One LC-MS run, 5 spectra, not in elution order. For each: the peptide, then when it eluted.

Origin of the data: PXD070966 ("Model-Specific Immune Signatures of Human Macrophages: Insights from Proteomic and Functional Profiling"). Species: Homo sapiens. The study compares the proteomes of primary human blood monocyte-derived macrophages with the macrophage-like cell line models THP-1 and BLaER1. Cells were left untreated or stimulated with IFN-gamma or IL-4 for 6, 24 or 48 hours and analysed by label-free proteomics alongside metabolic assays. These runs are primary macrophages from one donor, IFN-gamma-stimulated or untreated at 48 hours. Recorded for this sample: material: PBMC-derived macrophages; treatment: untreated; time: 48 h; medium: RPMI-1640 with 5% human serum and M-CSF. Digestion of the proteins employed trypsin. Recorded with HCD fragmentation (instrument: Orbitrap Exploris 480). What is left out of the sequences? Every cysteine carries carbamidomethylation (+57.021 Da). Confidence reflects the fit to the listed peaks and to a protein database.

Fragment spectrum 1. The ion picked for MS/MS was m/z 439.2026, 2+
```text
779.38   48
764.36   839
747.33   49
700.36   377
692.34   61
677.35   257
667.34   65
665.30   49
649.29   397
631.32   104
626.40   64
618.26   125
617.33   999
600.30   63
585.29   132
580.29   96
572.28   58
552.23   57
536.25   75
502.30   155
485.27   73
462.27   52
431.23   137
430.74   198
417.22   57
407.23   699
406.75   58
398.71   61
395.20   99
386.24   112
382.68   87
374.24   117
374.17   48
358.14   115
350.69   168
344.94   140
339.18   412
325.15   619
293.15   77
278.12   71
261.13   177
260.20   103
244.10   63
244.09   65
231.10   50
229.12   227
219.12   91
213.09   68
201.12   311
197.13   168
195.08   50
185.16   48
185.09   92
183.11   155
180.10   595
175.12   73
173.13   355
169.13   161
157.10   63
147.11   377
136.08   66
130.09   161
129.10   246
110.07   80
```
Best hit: LDPEEM(+15.99)K - 0.85
Interpreted peaks: 325.15 -> y5++ | 649.29 -> y5 | 147.11 -> y1 | 201.12 -> a2 | 129.10 -> y1-H2O | 229.12 -> b2 | 130.09 -> y1-NH3 | 585.29 -> y5-CH4SO | 293.15 -> y5-CH4SO++ | 552.23 -> y4
tR = 7.5 min

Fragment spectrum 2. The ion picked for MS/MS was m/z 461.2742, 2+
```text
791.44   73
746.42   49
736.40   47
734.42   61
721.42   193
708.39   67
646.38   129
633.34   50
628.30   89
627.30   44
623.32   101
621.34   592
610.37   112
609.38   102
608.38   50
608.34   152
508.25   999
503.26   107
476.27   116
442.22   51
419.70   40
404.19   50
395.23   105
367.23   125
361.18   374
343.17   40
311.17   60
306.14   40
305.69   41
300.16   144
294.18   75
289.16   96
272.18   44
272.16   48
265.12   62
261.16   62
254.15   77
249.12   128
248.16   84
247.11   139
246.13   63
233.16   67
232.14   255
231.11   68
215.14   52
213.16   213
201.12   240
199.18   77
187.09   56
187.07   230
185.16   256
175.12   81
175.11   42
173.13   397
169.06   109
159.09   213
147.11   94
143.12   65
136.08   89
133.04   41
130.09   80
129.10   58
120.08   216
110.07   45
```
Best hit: SLITFVNK - 0.99
Interpreted peaks: 173.13 -> a2 | 201.12 -> b2 | 120.08 -> Imm-F | 721.42 -> y6 | 608.34 -> y5 | 147.11 -> y1 | 130.09 -> y1-NH3 | 254.15 -> y4++ | 261.16 -> y2 | 129.10 -> y1-H2O
Likely co-fragmented peptide: EGLLFEGR, charge 2, m/z 460.75; its peaks: 175.12 -> y1 | 187.07 -> b2 | 232.14 -> y2 | 300.16 -> b3 | 361.18 -> y3 | 508.25 -> y4 | 621.34 -> y5 | 734.42 -> y6 | 791.44 -> y7
tR = 37.7 min

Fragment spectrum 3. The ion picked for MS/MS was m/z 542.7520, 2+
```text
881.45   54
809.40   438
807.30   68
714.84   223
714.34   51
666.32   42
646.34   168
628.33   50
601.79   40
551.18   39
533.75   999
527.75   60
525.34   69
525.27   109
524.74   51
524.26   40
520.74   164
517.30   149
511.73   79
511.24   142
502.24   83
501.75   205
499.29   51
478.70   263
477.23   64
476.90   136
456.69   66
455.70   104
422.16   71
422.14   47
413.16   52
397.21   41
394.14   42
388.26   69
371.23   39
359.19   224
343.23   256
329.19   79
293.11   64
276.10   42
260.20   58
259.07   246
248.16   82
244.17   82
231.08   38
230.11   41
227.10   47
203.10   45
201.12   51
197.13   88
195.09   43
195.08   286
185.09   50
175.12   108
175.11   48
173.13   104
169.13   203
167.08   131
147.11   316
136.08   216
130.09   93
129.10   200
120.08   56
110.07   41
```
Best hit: QM(+15.99)YEEQIK - 0.99
Interpreted peaks: 533.75 -> precursor-H2O++ | 809.40 -> y6 | 147.11 -> y1 | 259.07 -> b2-NH3 | 136.08 -> Imm-Y | 129.10 -> y1-H2O | 646.34 -> y5 | 517.30 -> y4 | 130.09 -> y1-NH3 | 388.26 -> y3 | 807.30 -> b6-H2O | 293.11 -> YE internal | 260.20 -> y2 | 499.29 -> y4-H2O | 628.33 -> y5-H2O | 422.14 -> b3-NH3 | 276.10 -> b2 | 551.18 -> b4-NH3 | 371.23 -> y3-NH3
tR = 13.5 min

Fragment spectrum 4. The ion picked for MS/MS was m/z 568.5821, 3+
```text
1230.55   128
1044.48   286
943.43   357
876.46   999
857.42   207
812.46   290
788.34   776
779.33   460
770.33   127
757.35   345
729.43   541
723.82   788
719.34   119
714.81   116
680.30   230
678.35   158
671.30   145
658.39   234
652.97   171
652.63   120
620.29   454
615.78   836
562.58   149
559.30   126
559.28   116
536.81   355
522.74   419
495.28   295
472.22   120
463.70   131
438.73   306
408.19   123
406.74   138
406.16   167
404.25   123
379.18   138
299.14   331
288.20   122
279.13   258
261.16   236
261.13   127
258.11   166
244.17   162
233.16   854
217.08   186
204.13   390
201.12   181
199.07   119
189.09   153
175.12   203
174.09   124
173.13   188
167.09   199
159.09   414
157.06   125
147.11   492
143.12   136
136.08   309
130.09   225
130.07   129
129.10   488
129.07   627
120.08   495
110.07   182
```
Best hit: GAESEWTWHGETEGK - 0.99
Interpreted peaks: 615.78 -> y10++ | 723.82 -> y12++ | 788.34 -> y13++ | 129.07 -> b2 | 147.11 -> y1 | 129.10 -> y1-H2O | 779.33 -> y13-H2O++ | 620.29 -> y6 | 522.74 -> y9++ | 159.09 -> Imm-W | 204.13 -> y2 | 943.43 -> y8 | 757.35 -> y7 | 1044.48 -> y9 | 680.30 -> y11++ | 130.09 -> y1-NH3 | 167.09 -> y3++ | 217.08 -> ES internal | 110.07 -> Imm-H | 258.11 -> b3 | 189.09 -> ES-CO internal | 562.58 -> precursor-H2O+++ | 671.30 -> y11-H2O++ | 379.18 -> y7++ | 463.70 -> y8-NH3++ | 1230.55 -> y10 | 472.22 -> y8++ | 199.07 -> ES-H2O internal | 714.81 -> y12-H2O++
tR = 29.8 min

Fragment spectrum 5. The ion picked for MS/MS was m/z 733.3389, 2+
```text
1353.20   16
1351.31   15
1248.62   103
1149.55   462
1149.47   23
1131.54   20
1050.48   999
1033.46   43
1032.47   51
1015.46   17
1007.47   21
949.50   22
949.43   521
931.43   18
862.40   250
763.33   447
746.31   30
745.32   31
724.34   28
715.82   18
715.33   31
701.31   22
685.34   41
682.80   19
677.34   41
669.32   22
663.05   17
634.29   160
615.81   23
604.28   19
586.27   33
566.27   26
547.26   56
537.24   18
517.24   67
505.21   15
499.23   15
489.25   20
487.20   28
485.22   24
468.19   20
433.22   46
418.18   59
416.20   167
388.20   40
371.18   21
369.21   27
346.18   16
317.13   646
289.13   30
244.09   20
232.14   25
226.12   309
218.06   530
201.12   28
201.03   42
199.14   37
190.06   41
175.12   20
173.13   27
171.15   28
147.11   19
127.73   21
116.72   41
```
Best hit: GCVVTSVESNSNGR - 0.99
Interpreted peaks: 1050.48 -> y10 | 317.13 -> b3 | 218.06 -> b2 | 949.43 -> y9 | 1149.55 -> y11 | 763.33 -> y7 | 862.40 -> y8 | 416.20 -> b4 | 634.29 -> y6 | 1248.62 -> y12 | 517.24 -> b5 | 547.26 -> y5 | 1032.47 -> y10-H2O | 433.22 -> y4 | 1033.46 -> b10 | 685.34 -> b7-H2O | 190.06 -> a2 | 388.20 -> a4 | 199.14 -> VV internal | 586.27 -> b6-H2O | 745.32 -> y7-H2O | 746.31 -> y7-NH3 | 289.13 -> a3 | 724.34 -> precursor-H2O++ | 171.15 -> VV-CO internal | 201.12 -> VT internal | 173.13 -> VT-CO internal | 566.27 -> y11-H2O++ | 232.14 -> y2 | 615.81 -> y12-H2O++ | 175.12 -> y1 | 1131.54 -> y11-H2O | 489.25 -> a5 | 604.28 -> b6 | 931.43 -> y9-H2O | 1015.46 -> b10-H2O | 346.18 -> y3 | 499.23 -> b5-H2O
tR = 17.7 min